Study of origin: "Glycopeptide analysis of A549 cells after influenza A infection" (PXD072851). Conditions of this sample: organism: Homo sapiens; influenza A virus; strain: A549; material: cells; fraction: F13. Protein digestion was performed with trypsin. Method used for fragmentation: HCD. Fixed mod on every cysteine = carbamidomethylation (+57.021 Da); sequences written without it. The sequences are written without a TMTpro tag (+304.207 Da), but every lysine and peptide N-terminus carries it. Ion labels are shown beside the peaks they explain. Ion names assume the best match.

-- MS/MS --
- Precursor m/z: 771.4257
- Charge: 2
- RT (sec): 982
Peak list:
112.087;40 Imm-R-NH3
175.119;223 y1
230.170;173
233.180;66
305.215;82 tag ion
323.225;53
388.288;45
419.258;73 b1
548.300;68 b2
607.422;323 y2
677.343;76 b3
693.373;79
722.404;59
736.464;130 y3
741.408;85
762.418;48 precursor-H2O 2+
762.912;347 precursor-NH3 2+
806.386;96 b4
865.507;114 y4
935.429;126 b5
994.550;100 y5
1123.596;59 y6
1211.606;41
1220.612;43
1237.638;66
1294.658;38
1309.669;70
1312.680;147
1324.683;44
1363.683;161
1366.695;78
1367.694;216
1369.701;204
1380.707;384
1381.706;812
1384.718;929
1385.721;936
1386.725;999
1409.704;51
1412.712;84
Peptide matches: {"NEEEEKR": 0.99}
Molecular formula: C52[13C]14H110N14[15N]4O23 | Calculated monoisotopic mass: 1540.8342 Da | Intensity explained: 25% | From protein: DBIRD complex subunit ZNF326 (ZNF326, Q5BKZ1) | Taxon: Homo sapiens | Neutral mass: 1540.837 Da | Order not shown by the fragments: none